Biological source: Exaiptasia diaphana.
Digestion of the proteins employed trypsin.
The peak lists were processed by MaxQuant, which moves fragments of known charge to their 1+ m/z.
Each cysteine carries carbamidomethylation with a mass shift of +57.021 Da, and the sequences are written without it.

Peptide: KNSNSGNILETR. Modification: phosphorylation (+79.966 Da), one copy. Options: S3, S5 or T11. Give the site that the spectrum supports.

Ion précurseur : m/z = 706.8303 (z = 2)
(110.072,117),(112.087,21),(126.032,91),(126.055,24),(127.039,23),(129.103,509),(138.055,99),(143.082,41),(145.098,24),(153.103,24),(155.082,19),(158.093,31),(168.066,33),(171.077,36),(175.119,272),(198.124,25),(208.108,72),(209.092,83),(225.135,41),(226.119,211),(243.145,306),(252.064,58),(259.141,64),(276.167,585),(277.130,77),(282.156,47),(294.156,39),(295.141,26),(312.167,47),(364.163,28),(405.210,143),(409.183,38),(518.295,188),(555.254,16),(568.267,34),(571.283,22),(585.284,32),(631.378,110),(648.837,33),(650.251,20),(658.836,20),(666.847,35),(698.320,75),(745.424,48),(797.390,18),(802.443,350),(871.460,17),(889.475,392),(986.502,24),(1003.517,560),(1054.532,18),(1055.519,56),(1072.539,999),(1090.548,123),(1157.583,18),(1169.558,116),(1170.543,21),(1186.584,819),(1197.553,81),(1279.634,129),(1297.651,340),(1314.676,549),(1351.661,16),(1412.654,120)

Ion evidence (y8 at 889.475 and y9 at 1003.517) fits S3, not S5. The signal assigned to y2 at 276.167, y8 at 889.475 and y9 at 1003.517 is compatible with S3 and not with T11. The modification is located at S3, i.e. KNS[Phospho]NSGNILETR.

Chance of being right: 0.99
Labelled peaks:
112.087 immonium R-NH3
158.093 y1-NH3
175.119 y1
225.135 b2-H2O
226.119 b2-NH3
243.145 b2
259.141 y2-NH3
276.167 y2
312.167 b3-H3PO4
405.210 y3
518.295 y4
631.378 y5
698.320 prec-NH3++
745.424 y6
797.390 b8-H3PO4
802.443 y7
871.460 y8-H2O
889.475 y8
1003.517 y9
1072.539 y10-H3PO4
1186.584 y11-H3PO4
1412.654 prec